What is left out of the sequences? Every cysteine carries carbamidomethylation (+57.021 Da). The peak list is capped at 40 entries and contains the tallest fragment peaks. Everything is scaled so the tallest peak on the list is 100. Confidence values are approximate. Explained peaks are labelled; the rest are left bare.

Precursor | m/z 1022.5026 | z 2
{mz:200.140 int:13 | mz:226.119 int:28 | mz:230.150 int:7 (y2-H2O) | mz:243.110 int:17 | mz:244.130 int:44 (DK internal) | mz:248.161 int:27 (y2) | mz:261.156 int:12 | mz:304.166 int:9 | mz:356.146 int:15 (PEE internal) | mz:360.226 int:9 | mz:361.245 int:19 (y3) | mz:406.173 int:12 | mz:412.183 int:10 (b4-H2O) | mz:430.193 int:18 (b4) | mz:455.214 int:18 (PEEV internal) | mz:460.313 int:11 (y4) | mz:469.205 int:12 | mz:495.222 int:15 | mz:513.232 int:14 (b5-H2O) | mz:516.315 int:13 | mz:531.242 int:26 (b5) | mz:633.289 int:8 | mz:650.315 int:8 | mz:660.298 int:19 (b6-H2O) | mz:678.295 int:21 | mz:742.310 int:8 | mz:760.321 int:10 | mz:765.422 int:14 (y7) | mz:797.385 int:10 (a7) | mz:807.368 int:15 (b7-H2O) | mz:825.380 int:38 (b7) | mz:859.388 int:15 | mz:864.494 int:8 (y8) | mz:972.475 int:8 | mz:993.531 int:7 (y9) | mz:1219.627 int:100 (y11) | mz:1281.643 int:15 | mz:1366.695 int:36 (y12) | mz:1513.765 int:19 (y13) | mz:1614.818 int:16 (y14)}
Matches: {"GEDKTFFPEEVSSMVLTK": "99%"}
PTMs: none
Formula: C91H142N20O31S
Error: +1.8 ppm
Intensity explained: 68%
Bond coverage: 10 of 17
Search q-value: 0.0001
Precursor neutral mass: 2042.991 Da
Order taken from the database: G1-K4, P8-E9, S12-M14, T17-K18

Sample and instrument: Organism(s): Bombyx mori. The sample: material: whole animal; time: egg, freshly laid (white); stage: egg. Protein cleavage by trypsin. MS instrument: Orbitrap Exploris 480 | fragmentation: HCD.